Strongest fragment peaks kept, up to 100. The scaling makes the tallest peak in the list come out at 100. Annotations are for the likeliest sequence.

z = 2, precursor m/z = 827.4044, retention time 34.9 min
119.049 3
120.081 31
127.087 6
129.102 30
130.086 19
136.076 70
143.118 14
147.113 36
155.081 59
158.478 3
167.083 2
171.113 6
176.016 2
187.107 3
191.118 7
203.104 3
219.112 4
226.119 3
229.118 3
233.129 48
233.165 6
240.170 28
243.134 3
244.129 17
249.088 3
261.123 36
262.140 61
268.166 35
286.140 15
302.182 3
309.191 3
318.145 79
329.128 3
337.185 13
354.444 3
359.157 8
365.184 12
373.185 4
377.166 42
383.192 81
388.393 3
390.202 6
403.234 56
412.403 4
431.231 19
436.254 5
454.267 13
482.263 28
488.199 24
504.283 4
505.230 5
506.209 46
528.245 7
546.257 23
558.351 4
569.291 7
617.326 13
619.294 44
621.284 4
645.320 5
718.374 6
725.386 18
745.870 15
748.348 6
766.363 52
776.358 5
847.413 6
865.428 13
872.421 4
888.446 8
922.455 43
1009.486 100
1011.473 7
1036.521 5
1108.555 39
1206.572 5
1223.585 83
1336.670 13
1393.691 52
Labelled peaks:
120.081,F immonium
127.087,internal PG-CO
129.102,y1-H2O+
130.086,y1-NH3+
136.076,Y immonium
143.118,internal GI-CO
147.113,y1+
155.081,internal PG
171.113,internal GI
187.107,internal VS
229.118,internal ID
233.129,a2+
243.134,internal LE
244.129,y2-H2O+
261.123,b2+
262.140,y2+
268.166,internal PGI
286.140,internal GID
318.145,b3+
359.157,y3-H2O+
377.166,y3+
383.192,internal PGID
390.202,internal FLE
403.234,a4+
431.231,b4+
482.263,internal PGIDV
488.199,y4-H2O+
505.230,internal FLED
506.209,y4+
528.245,b5-H2O+
546.257,b5+
569.291,internal PGIDVS
617.326,a6+
619.294,y5+
645.320,b6+
745.870,y14++
748.348,y6-H2O+
766.363,y6+
847.413,y7-H2O+
865.428,y7+
888.446,b9+
922.455,y8+
1009.486,y9+
1108.555,y10+
1206.572,y11-NH3+
1223.585,y11+
1336.670,y12+
1393.691,y13+
Proposed sequence: YPGIDVSGVFLEDDK
Certainty: 99%
Modifications: none
Formula: C75H112N16O26
Mass error: +0.5 ppm
Cleavages seen: 14 of 14
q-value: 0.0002
Source protein: Tol-Pal system protein TolB (tolB, O25751)
Residues whose order the peaks leave open: none

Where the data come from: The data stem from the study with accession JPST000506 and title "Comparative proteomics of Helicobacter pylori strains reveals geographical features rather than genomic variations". Conditions of this sample: organism: Helicobacter pylori. Digestion of the proteins employed trypsin.